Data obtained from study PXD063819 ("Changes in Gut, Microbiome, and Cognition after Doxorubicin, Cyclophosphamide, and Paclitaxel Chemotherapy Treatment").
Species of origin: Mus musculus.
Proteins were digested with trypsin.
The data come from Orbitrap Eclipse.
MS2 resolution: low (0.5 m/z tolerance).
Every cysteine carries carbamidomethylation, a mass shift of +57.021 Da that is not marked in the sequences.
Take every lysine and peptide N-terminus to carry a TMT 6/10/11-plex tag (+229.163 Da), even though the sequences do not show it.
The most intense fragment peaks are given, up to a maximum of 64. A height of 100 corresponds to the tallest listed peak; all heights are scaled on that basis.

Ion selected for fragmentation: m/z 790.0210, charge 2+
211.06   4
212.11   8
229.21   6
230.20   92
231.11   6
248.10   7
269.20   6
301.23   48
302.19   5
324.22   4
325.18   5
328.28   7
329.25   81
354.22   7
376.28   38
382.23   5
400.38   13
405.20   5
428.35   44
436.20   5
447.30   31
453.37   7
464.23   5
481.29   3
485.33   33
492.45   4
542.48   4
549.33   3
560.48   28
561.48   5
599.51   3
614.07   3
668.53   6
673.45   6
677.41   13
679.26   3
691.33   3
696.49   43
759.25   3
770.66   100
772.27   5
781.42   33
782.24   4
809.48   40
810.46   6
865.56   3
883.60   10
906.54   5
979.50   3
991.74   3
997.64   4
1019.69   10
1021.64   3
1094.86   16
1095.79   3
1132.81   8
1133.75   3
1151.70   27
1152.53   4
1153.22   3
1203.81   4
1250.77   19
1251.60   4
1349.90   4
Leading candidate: VVGPNLPILAK, 99%
Mods: only the fixed ones | Theoretical neutral mass: 1578.0274 Da | Precursor mass error: +0.0 ppm | Intensity explained: 73% | Protein: Butyrophilin-like protein 2 (Btnl2, O70355) | Location: 31-41 | Organism: Mus musculus | Stretches of unproven order: none
Labelled peaks: y5 770.66, b1 329.25, a1 301.23, b2 428.35, b5 696.49, b6 809.48, y1 376.28, b3 485.33, parent-H2O++ 781.42, y2 447.30, y3 560.48, y9 1151.70, y10 1250.77, y8 1094.86, a2 400.38, y6 883.60, b8 1019.69, b9 1132.81, y4 673.45, a5 668.53, b6 isotope 810.46, b7 906.54, y3 isotope 561.48, y7 997.64, b10 1203.81, y10 isotope 1251.60, y3-H2O 542.48, y9 isotope 1152.53, a8 991.74, y8 isotope 1095.79